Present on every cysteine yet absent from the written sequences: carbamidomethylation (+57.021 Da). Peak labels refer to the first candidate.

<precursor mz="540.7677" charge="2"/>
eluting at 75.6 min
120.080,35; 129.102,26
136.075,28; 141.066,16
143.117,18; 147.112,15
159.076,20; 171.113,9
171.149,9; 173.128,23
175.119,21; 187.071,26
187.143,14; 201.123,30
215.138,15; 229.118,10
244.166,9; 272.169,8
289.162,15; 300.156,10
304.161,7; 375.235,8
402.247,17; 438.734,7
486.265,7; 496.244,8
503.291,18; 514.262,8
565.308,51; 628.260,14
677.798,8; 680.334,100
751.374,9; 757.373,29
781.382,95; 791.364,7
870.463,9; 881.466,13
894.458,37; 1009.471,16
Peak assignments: {"175.119": "y1", "289.162": "y2", "402.247": "y3", "565.308": "y4", "680.334": "y5", "781.382": "y6", "894.458": "y7", "187.071": "b2", "300.156": "b3", "438.734": "y7-H2O^2+", "496.244": "y8-H2O^2+", "159.076": "a2", "187.143": "int. LT-CO", "201.123": "int. DL-CO", "215.138": "int. LT", "229.118": "int. DL", "136.075": "immonium Y"}
Peptide matches: {"ADLTDYLNR": "confident"}
PTMs: none
Elemental formula: C46H73N13O17
Theoretical neutral mass: 1079.5247 Da
Share of listed intensity explained: 61%
Bond coverage: 7 of 8
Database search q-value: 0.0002

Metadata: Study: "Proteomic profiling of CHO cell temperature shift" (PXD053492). Sampled organism(s): Cricetulus griseus. Sample conditions: strain: CHO-K1 (monoclonal antibody producing); material: cells; medium: SFM-II; treatment: temperature shift to 31 °C. The protease here was trypsin. MS/MS on Orbitrap Eclipse, fragmentation by HCD.